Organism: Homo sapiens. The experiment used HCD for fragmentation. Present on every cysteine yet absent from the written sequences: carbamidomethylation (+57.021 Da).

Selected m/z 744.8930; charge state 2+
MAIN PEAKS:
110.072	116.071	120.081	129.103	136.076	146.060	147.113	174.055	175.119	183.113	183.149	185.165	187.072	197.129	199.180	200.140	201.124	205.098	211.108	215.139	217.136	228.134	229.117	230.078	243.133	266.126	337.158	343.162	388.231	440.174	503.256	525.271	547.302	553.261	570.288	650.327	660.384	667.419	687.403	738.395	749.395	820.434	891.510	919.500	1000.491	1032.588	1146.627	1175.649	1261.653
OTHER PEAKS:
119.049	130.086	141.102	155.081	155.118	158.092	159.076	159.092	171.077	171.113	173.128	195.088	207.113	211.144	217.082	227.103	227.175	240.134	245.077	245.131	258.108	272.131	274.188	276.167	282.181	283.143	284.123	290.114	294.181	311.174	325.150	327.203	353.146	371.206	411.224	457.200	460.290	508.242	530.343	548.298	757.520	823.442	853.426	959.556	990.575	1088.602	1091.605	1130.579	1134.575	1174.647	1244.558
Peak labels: y1 +R = 175.119; y3 +VN = 388.231; y4 +D = 503.256; y5 +F = 650.327; y6 +V = 749.395; y7 +A = 820.434; y8 +V = 919.500; y9 +L = 1032.588; y10 +N = 1146.627; y11 +D = 1261.653; b2 +NL = 228.134; b3 +D = 343.162; b4 +N = 457.200; b5 +L = 570.288; y1-17 = 158.092; y3-17 = 371.206; b2-17 = 211.108; b3-18 = 325.150; b4-17 = 440.174; b5-17 = 553.261; a2 = 200.140; internal VA = 171.113; internal LD-28 = 201.124; internal LD = 229.117; internal DN = 230.078; internal NLV = 327.203; F immonium = 120.081
Candidate: NLDNLVAVFDVNR - 99%
Chemical formula: C65H105N19O21 | Precursor error: -1.2 ppm | Matched intensity: 46% | Cleavages seen: 10 of 12 | From protein: Transketolase-like protein 2 (TKTL2, Q9H0I9) | Position in protein: 175-187 | Protein's organism: Homo sapiens | Observed mass: 1487.771 Da | Residues the ladder does not order: N1-L2, V11-N12